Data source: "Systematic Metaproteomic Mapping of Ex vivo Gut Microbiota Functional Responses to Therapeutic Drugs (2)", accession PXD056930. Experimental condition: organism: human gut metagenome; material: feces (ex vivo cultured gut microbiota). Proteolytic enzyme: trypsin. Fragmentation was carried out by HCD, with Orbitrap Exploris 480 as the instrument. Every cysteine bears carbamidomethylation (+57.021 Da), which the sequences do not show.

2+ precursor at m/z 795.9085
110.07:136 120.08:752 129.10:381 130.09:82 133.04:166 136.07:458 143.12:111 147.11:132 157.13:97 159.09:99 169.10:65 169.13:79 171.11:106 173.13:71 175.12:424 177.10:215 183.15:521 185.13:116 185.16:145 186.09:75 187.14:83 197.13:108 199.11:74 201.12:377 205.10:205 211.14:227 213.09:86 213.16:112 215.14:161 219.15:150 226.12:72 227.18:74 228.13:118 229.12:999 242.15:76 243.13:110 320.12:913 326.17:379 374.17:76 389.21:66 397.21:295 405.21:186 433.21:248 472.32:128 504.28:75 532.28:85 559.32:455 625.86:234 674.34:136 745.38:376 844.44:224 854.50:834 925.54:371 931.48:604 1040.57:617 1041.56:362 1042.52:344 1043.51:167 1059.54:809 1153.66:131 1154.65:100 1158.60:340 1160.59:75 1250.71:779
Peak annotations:
immonium F	120.08
y1	175.12
a2	177.10
b2	205.10
b3	320.12
y3	389.21
a4	405.21
b4	433.21
a5	504.28
b5	532.28
y5	559.32
y6	674.34
y7	745.38
y8	844.44
y9	931.48
y10-NH3	1042.52
y10	1059.54
y11	1158.60
Rank 1: GFDLVQSVADGLVDR (0.99)
Formula: C69H111N19O24
Precursor mass error: -1.6 ppm
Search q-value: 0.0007
Measured neutral mass: 1589.802 Da